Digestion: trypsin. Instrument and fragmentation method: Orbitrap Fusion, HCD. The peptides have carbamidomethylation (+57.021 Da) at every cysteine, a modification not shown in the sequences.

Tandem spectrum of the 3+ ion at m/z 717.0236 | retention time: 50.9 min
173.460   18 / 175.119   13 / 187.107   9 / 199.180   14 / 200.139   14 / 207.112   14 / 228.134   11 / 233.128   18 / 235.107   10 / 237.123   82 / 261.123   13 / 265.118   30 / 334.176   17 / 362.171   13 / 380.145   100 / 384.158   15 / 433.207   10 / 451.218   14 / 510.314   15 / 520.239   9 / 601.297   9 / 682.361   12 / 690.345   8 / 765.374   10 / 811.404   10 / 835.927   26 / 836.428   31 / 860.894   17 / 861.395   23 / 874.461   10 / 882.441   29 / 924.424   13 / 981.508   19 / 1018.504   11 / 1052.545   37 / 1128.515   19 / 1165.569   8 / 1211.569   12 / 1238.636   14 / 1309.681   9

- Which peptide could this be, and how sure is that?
  TYDVPYTASVAVAEGDHVVR
Probability: 0.99
Other contenders: none close

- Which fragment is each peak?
  175.119 y1 | 187.107 internal SV | 233.128 internal PY-CO | 237.123 a2 | 261.123 internal PY | 265.118 b2 | 362.171 internal PYT | 380.145 b3 | 433.207 y8-NH3^2+ | 510.314 y4 | 520.239 internal PYTAS | 682.361 y6 | 811.404 y7 | 835.927 y16^2+ | 836.428 y16^2+ isotope | 882.441 y8 | 981.508 y9 | 1052.545 y10 | 1238.636 y12 | 1309.681 y13